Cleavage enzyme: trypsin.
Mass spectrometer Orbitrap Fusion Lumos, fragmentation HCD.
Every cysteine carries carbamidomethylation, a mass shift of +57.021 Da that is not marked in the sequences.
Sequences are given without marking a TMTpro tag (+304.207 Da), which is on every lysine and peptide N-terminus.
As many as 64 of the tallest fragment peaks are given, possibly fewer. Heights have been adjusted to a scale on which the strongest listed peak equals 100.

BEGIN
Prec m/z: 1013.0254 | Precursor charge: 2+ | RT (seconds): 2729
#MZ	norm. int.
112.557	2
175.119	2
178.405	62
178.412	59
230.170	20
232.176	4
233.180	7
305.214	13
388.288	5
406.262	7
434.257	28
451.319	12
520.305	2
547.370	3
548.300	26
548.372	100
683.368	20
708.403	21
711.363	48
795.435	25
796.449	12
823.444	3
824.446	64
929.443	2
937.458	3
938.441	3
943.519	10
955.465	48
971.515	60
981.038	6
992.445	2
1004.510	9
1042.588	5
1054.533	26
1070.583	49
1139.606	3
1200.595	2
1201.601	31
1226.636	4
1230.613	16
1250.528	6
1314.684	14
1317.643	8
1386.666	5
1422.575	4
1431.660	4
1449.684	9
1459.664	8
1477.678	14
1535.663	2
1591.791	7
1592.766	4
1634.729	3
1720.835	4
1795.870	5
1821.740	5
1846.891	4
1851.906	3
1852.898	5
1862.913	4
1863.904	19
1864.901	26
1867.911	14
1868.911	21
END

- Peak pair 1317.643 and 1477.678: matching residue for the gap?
  The two peaks differ by 160.035; this matches cysteine (C) with carbamidomethylation, residue mass 160.031.

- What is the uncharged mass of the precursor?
  2024.036 Da, which is the difference m/z − 1.00728 multiplied by 2.

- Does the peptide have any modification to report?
  No, none.

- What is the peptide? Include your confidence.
  ENYLFVCSCPK
How sure: firm
Other contenders: none

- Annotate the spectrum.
  451.32  y1+
548.37  y2+
708.40  y3+
795.44  y4+
955.47  y5+
1054.53  y6+
1201.60  y7+
1314.68  y8+
1591.79  y10+
434.26  b1+
548.30  b2+
711.36  b3+
824.45  b4+
971.52  b5+
1070.58  b6+
1230.61  b7+
1317.64  b8+
1477.68  b9+
937.46  y5-H2O+
938.44  y5-NH3+
1459.66  b9-H2O+
406.26  a1+
520.31  a2+
683.37  a3+
796.45  a4+
943.52  a5+
1042.59  a6+
1449.68  a9+
1004.51  parent-NH3++
305.21  whole tag

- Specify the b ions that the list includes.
  b1, b2, b3, b4, b5, b6, b7, b8 and b9.

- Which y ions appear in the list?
  y1, y2, y3, y4, y5, y6, y7, y8 and y10.

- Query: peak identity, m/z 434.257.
  Ion: b1+. m/z: 434.257. Corresponds to the first residue (E), charge 1+.

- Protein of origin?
  Protein-lysine N-trimethyltransferase SMYD5 (SMYD5, Q6GMV2), residues 370 to 380.